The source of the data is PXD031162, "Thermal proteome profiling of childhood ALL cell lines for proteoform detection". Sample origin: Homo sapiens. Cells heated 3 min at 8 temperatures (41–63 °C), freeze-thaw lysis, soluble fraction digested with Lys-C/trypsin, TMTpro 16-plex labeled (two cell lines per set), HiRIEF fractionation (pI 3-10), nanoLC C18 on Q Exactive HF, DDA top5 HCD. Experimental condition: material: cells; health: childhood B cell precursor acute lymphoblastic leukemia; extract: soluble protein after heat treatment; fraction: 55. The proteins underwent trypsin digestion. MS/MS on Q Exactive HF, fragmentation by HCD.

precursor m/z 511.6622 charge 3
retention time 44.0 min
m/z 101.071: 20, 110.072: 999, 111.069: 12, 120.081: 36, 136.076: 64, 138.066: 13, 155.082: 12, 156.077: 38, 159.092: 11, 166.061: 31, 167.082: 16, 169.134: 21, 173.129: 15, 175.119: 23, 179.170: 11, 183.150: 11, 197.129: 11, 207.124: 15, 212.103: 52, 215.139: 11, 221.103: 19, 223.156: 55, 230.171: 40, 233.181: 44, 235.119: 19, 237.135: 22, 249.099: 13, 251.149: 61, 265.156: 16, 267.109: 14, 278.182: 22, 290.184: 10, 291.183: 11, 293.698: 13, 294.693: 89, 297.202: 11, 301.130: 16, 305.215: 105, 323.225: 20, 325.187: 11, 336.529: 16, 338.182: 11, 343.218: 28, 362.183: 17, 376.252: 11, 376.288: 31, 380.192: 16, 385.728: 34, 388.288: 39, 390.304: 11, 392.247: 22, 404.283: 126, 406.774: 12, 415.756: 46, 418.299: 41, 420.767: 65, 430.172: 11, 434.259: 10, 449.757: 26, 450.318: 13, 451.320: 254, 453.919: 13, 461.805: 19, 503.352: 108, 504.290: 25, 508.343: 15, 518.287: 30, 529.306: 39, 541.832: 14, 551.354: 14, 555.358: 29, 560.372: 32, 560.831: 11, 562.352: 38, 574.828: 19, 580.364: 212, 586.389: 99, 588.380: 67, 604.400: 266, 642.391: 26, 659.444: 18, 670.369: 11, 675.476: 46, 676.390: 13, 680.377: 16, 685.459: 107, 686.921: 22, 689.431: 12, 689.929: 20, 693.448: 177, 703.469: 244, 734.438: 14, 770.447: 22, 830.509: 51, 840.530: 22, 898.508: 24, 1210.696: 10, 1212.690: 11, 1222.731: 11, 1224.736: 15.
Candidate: (tmtpro)-VVTVHLEK(tmtpro)
Est. probability: 0.99
Formula: C58[13C]14H123N13[15N]4O18; Calculated monoisotopic mass: 1531.9583 Da; Error: +4.2 ppm; Intensity explained: 66%; Bonds covered: 7 of 7; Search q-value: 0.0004; Species: Homo sapiens; Stretches of unproven order: none
What each peak is: 110.072 (imm H), 223.156 (int HL-CO), 237.135 (int VH), 251.149 (int HL), 305.215 (intact tag), 338.182 (int TVH), 362.183 (int HLE-H2O), 376.288 (a1), 380.192 (int HLE), 404.283 (b1), 415.756 (y4^2+), 420.767 (b5^2+), 451.320 (y1), 503.352 (b2), 541.832 (b7^2+), 562.352 (y2-H2O), 580.364 (y2), 586.389 (b3-H2O), 604.400 (b3), 675.476 (a4), 685.459 (b4-H2O), 693.448 (y3), 703.469 (b4), 830.509 (y4), 840.530 (b5)